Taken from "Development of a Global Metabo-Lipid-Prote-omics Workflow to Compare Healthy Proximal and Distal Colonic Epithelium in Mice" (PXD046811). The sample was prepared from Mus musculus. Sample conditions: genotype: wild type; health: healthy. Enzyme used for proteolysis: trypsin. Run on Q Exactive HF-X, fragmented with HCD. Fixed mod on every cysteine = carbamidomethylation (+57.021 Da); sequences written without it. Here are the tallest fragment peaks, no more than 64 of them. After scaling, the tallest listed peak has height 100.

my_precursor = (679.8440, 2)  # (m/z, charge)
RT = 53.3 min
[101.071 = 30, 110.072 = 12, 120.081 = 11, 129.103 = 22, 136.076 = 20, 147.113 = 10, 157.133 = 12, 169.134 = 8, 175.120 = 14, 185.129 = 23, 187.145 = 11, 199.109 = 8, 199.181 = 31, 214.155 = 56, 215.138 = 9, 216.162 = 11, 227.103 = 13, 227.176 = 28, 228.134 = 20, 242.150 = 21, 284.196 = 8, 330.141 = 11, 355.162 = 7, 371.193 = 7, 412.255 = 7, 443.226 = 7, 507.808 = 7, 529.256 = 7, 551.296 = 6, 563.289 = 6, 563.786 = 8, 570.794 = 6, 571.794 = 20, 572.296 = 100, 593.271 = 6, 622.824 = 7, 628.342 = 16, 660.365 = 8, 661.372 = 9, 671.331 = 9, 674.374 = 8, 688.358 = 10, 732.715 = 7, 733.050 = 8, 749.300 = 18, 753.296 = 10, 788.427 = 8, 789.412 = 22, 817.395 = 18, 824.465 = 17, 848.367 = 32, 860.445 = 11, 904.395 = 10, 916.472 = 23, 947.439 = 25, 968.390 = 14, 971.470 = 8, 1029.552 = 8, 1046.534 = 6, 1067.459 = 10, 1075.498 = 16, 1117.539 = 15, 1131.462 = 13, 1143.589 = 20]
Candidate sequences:
#1 SNQLVEHFTQR, probability 90%
Modifications: none | Formula: C58H91N19O19 | Precursor mass error: -0.3 ppm | Protein: Chondroitin sulfate proteoglycan 4 (Cspg4, Q8VHY0) | Residues: 2111-2121 | Species: Mus musculus | Observed mass: 1357.673 Da
Ion assignments: 101.07 immonium Q; 110.07 immonium H; 120.08 immonium F; 175.12 y1; 330.14 b3; 443.23 b4; 551.30 y4; 570.79 y9-NH3²⁺; 671.33 b6; 688.36 y5; 817.40 y6; 916.47 y7; 1029.55 y8